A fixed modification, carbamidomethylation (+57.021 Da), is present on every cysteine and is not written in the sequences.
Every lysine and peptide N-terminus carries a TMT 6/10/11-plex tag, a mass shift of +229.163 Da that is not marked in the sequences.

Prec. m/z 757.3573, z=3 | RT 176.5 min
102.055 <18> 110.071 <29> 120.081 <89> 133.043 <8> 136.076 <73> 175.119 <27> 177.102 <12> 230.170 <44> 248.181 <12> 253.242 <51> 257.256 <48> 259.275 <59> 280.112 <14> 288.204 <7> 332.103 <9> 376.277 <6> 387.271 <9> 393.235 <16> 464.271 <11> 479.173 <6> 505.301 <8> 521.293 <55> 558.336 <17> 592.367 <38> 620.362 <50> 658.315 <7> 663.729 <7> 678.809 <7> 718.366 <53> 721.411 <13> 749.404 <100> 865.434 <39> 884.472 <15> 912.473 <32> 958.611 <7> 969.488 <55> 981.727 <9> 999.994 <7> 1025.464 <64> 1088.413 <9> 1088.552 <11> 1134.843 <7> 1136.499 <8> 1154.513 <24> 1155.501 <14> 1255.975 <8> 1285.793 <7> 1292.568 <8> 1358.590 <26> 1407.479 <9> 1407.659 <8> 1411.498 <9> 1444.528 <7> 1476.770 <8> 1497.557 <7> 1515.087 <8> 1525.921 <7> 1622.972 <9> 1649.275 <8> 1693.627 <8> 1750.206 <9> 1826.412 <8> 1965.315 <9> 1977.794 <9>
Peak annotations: {"y1": 175.119, "y2": 288.204, "y3": 387.271, "y5": 558.336, "y6": 718.366, "y7": 865.434, "y8": 1025.464, "y9": 1154.513, "y11": 1358.590, "b1": 393.235, "b2": 464.271, "b3": 521.293, "b4": 620.362, "b5": 749.404, "b6": 912.473, "b7": 969.488, "y9-H2O": 1136.499, "a4": 592.367, "a5": 721.411, "a6": 884.472, "internal CGN": 332.103, "internal FCGN": 479.173, "immonium E": 102.055, "immonium F": 120.081, "immonium C(cam)": 133.043, "immonium Y": 136.076, "cleaved tag": 230.170}
Leading candidate: YAGVEYGFECFCGNVLR - 99%
Molecular formula: C99[13C]4H149N24[15N]O29S2; Monoisotopic mass: 2269.0499 Da; Precursor neutral mass: 2269.050 Da

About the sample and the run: Source organism: Mytilus galloprovincialis. Experimental condition: run type: fraction series; material: gills; mixed conditions: control, solvent control (acetone) and TDCPP 10 µg/L at 7 and 28 days; extract: high pH reversed-phase peptide fraction; fraction: fraction 5. Digest: trypsin. The instrument in this experiment was LTQ Orbitrap Elite.